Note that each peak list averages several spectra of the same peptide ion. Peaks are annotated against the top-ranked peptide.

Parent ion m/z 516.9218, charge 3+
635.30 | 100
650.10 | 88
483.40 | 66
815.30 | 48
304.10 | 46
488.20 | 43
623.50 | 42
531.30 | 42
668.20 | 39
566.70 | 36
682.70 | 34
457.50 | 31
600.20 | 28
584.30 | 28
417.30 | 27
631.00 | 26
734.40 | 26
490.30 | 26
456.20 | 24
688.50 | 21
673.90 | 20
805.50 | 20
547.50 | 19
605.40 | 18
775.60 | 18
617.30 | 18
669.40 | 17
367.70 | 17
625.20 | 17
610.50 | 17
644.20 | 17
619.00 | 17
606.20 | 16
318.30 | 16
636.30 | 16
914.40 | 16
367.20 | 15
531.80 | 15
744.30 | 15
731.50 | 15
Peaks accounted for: y2 304.10 | y5++ 318.30 | b4-H2O 367.20 | y6++ 367.70 | y3 417.30 | b5 456.20 | b10++ 457.50 | y8++ 483.40 | y4 488.20 | b11++ 531.30 | y10++ 547.50 | b12++ 566.70 | b7 584.30 | y5-H2O 617.30 | b13++ 623.50 | y5 635.30 | y5 isotope 636.30 | y13-H2O++ 673.90 | y13++ 682.70 | y6 734.40 | b8 744.30 | y7 805.50 | b9 815.30 | b10 914.40
Assignment: IAEAAGAC[Carbamidomethyl]AVM[Oxidation]ALER (prob. 0.99)
Chemical formula: C63H109N19O22S2
Calculated mass: 1547.7436 Da
Taxon: Schizosaccharomyces pombe

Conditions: The sample derives from Schizosaccharomyces pombe. MS/MS fragmentation: CID. Fragment m/z values are accurate only to about 0.5.